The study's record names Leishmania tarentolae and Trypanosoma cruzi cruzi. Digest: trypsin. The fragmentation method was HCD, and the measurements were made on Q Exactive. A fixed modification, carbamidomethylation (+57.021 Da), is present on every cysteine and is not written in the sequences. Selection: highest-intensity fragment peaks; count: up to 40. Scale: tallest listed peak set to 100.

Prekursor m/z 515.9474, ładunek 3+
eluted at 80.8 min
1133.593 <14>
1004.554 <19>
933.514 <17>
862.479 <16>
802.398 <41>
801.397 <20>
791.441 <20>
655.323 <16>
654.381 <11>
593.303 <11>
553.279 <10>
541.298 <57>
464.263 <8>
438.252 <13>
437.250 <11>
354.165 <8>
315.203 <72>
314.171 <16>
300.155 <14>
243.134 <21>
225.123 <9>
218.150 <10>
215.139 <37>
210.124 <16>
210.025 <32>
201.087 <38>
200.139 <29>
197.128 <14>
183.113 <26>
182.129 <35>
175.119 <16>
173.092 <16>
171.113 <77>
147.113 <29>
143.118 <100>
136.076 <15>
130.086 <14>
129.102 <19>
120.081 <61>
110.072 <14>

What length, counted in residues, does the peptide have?
15 residues long.

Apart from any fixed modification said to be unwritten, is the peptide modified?
No reportable modification.

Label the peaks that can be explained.
y1 147.113 | y2 218.150 | y3 315.203 | y5 541.298 | y6 654.381 | y7 791.441 | y8 862.479 | y9 933.514 | y10 1004.554 | y11 1133.593 | b2 171.113 | b3 300.155 | y1-H2O 129.102 | y1-NH3 130.086 | y2-H2O 200.139 | a2 143.118 | int. AE-CO 173.092 | int. AE 201.087 | int. EL-CO 215.139 | int. EL-H2O 225.123 | int. EL 243.134 | int. AEL 314.171 | Imm-H 110.072

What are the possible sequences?
VAELEAAAHLPEPAK
Certainty: confident, 99%

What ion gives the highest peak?
The peak at m/z 143.118 belongs to a2, i.e. the first 2 residues (VA), charge 1+, minus CO.

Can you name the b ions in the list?
b2 and b3.

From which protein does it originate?
Uncharacterized protein (LtaPh_2316300, A0A640KGG8, Leishmania tarentolae), residues 628 to 642.

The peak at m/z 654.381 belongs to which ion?
m/z 654.381 corresponds to y6, i.e. the last 6 residues (LPEPAK), charge 1+.